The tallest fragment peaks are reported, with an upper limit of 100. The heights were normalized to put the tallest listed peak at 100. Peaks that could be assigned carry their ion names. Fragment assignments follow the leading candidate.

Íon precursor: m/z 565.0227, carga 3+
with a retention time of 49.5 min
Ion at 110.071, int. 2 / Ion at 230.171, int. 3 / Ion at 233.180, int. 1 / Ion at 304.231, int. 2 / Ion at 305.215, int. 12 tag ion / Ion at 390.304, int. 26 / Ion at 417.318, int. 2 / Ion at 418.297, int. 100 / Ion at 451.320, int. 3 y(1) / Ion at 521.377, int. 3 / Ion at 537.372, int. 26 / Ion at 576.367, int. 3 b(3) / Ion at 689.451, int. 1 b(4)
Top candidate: [+304.2071]-ASLIQPTQVK[+304.2071], probability 0.90
Elemental formula: C64[13C]14H135N15[15N]4O21
Calculated mass: 1692.0431 Da
Mass error: +1.9 ppm
Intensity explained: 10%
Bonds covered: 3 of 9
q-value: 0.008
Source protein: Intraflagellar transport protein 88 homolog (IFT88, Q13099)
Residues whose order the peaks leave open: A1-L3, Q5-V9

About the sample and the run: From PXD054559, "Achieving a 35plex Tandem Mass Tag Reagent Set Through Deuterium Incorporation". Origin (species): Homo sapiens. Recorded for this sample: material: cells. Enzymatic digestion was performed using trypsin. Which fragmentation method? HCD.